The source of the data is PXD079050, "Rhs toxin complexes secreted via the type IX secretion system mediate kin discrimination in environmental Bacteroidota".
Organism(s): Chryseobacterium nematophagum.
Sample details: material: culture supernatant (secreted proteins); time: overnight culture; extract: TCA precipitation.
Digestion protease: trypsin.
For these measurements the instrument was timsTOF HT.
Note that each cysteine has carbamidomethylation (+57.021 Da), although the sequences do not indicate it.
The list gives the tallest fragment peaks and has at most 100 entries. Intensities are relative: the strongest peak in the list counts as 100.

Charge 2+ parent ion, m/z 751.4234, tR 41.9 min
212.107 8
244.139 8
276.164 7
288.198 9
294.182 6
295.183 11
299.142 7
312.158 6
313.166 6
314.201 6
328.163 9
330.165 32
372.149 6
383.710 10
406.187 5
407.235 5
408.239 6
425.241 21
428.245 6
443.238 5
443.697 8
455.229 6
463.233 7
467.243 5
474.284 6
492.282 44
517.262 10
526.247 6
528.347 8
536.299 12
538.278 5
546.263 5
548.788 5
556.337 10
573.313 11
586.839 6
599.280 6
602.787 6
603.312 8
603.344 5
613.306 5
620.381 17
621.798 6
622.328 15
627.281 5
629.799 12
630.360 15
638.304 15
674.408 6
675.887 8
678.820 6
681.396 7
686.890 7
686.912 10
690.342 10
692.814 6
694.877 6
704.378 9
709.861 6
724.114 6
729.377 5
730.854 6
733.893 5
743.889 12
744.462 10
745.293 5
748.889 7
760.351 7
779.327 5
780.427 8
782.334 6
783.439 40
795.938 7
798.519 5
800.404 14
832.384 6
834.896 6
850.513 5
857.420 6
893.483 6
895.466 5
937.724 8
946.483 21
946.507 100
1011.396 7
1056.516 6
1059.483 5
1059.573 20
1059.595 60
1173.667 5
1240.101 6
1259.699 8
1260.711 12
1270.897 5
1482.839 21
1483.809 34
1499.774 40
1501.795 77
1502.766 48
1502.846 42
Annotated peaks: 294.18 [y2] | 492.28 [y4] | 620.38 [y5] | 783.44 [y6] | 946.51 [y7] | 1059.60 [y8] | 586.84 [y9^2] | 1259.70 [y10] | 630.36 [y10^2] | 686.89 [y11^2] | 330.17 [b3] | 556.34 [b5] | 603.34 [y5-17] | 383.71 [y6-17^2] | 312.16 [b3-18] | 425.24 [b4-18] | 455.23 [internal-YYK]
Suggested sequence: EISIIYYKPTFK
Estimated confidence: 0.99
Modifications: none
Molecular formula: C74H112N14O19
Precursor error: +6.3 ppm
Cleavages seen: 9 of 11
Protein match: LysR family transcriptional regulator (D1631_04525, A0A3M7TE36)
Location: 271-282
Neutral mass: 1500.832 Da